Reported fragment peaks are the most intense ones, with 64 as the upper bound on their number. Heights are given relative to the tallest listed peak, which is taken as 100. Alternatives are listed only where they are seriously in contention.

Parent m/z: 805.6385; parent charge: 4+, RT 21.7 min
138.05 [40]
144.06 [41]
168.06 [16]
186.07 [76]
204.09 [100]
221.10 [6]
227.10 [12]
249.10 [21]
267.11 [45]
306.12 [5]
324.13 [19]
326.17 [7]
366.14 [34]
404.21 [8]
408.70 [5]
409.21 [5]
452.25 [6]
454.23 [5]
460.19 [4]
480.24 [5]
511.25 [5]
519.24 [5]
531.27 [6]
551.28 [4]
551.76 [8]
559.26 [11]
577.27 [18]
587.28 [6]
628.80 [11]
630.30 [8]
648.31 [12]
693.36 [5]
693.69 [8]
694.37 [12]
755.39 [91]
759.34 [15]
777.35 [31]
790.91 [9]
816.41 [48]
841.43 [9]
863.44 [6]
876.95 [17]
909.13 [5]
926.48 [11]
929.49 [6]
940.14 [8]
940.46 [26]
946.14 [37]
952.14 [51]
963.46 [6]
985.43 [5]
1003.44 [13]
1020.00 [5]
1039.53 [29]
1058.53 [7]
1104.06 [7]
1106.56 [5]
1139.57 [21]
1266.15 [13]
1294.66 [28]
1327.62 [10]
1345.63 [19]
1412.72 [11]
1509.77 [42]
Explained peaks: 404.21 = y(3) +QEK, 519.24 = y(4) +D, 816.41 = y(7) +PSL, 408.70 = y(7)^2+, 929.49 = y(8) +I, 1058.53 = y(9) +E, 1412.72 = y(12) +PEK, 1509.77 = y(13) +P, 755.39 = y(13)^2+, 790.91 = y(14)^2+ +A, 841.43 = y(15)^2+ +T, 876.95 = y(16)^2+ +A, 926.48 = y(17)^2+ +V, 1039.53 = y(19)^2+ +PE, 693.36 = y(19)^3+, 1104.06 = y(20)^2+ +E, 1139.57 = y(21)^2+ +A, 1266.15 = y(24)^2+ +PGV, 1294.66 = y(25)^2+ +G, 863.44 = y(25)^3+, 909.13 = y(26)^3+ +H, 267.11 = b(2) +EH, 324.13 = b(3) +G, 577.27 = b(6) +PGV, 648.31 = b(7) +A, 777.35 = b(8) +E, 1003.44 = b(10) +PE, 551.76 = b(11)^2+ +V, 587.28 = b(12)^2+ +A, 1345.63 = b(14) +TA, 963.46 = b(19)^2+, 1020.00 = b(20)^2+ +I, 249.10 = b(2)-H2O, 306.12 = b(3)-H2O, 460.19 = b(5)-H2O, 559.26 = b(6)-H2O, 630.30 = b(7)-H2O, 759.34 = b(8)-H2O, 985.43 = b(10)-H2O, 628.80 = b(13)-H2O^2+, 1327.62 = b(14)-H2O, 138.05 = HexNAc fragment, 144.06 = HexNAc fragment, 168.06 = HexNAc-2H2O, 186.07 = HexNAc-H2O, 204.09 = HexNAc, 366.14 = HexHexNAc, 952.14 = Y0^3+, 227.10 = int. EP, 326.17 = int. PEV, 452.25 = int. PPEK, 454.23 = int. PGVAE, 551.28 = int. PGVAEP, 694.37 = int. PPEKEI, 409.21 = y(7)^2+ iso1, 693.69 = y(19)^3+ iso1
Candidate peptides: {"EHGPGVAEPEVATAPPEKEIPSLDQEK and O-linked sugar of composition HexNAc1Hex1 (+365.132 Da), position not fixed by the fragments": "90%"}

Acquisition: The origin of the sample is Homo sapiens. Experimental condition: strain: HEK293T; material: recombinant protein purified from conditioned medium; genotype: wild type; protein: LTBP1. Proteolysis was carried out with trypsin. Acquisition: HCD on Q Exactive.